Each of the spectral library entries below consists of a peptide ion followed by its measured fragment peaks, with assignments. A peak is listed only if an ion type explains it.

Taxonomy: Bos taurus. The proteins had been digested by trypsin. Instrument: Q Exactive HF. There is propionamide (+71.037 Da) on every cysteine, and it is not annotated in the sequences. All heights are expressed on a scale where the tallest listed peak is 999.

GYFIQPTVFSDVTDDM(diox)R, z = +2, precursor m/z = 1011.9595
> mz: 175.120, int: 120 = y1
> mz: 221.092, int: 111 = b2
> mz: 338.148, int: 178 = y2
> mz: 368.162, int: 498 = b3
> mz: 481.242, int: 115 = b4
> mz: 768.312, int: 109 = y6
> mz: 970.376, int: 188 = y8
> mz: 1117.440, int: 192 = y9
> mz: 1414.609, int: 999 = y12
Estimated probability: 0.90

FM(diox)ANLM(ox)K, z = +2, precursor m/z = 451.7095
> mz: 84.081, int: 129 = immonium K-NH3
> mz: 86.097, int: 375 = immonium L/I
> mz: 120.081, int: 999 = immonium F
> mz: 129.102, int: 204 = y1-H2O
> mz: 130.086, int: 48 = y1-NH3
> mz: 147.113, int: 91 = y1
> mz: 186.088, int: 36 = internal AN
> mz: 230.151, int: 32 = y2-CH4SO
> mz: 276.136, int: 32 = y2-H2O
> mz: 283.111, int: 253 = a2
> mz: 294.147, int: 75 = y2
> mz: 299.172, int: 34 = internal ANL
> mz: 311.105, int: 230 = b2
> mz: 407.232, int: 47 = y3
> mz: 528.313, int: 162 = y5-CH4SO
> mz: 592.314, int: 189 = y5
> mz: 691.346, int: 99 = y6-CH4SO
> mz: 755.348, int: 76 = y6
Estimated probability: 0.90

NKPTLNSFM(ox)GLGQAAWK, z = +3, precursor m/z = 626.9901
> mz: 130.087, int: 211 = y1-NH3
> mz: 147.113, int: 436 = y1
> mz: 159.092, int: 149 = immonium W
> mz: 171.112, int: 160 = internal GL
> mz: 225.134, int: 111 = b2-H2O
> mz: 226.119, int: 365 = b2-NH3
> mz: 333.191, int: 370 = y2
> mz: 369.196, int: 111 = b7-H2O++
> mz: 404.228, int: 328 = y3
> mz: 426.234, int: 209 = internal PTLN
> mz: 475.269, int: 134 = y4
> mz: 554.331, int: 143 = b5
> mz: 651.346, int: 115 = b6-NH3
> mz: 660.347, int: 999 = y6
> mz: 668.367, int: 107 = b6
> mz: 737.396, int: 171 = b7-H2O
> mz: 738.385, int: 193 = b7-NH3
> mz: 755.404, int: 313 = b7
> mz: 773.430, int: 171 = y7
> mz: 830.449, int: 980 = y8
> mz: 885.447, int: 140 = b8-NH3
> mz: 913.487, int: 294 = y9-CH4SO
> mz: 977.479, int: 332 = y9
Estimated probability: 0.99